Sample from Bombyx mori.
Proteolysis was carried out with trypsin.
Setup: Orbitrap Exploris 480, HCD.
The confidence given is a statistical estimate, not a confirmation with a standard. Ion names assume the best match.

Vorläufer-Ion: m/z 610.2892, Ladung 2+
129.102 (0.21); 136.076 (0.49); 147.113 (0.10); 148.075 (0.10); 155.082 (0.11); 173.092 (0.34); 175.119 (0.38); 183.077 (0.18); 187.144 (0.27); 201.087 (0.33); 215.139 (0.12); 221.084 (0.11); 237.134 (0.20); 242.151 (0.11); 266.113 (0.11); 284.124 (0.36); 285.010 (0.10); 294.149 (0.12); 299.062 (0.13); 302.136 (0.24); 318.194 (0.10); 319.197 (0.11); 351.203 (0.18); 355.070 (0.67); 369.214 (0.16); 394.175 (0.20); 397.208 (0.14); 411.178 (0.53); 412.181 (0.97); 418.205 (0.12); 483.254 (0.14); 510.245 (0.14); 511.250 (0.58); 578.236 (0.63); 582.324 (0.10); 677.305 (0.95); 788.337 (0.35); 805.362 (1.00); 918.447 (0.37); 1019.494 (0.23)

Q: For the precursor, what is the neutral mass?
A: Result 1218.564 Da; calc: (m/z − 1.00728) × 2.

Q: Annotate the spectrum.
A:
a2: 173.09
y1: 175.12
b2-H2O: 183.08
internal TL-CO: 187.14
b2: 201.09
internal TL: 215.14
internal LQ: 242.15
b3-H2O: 284.12
b3: 302.14
b4-H2O: 397.21
y3: 418.21
y4: 578.24
y5: 677.31
y6-NH3: 788.34
y6: 805.36
y7: 918.45
y8: 1019.49

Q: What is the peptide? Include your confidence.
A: EATLQVC[Carbamidomethyl]QDR (99%)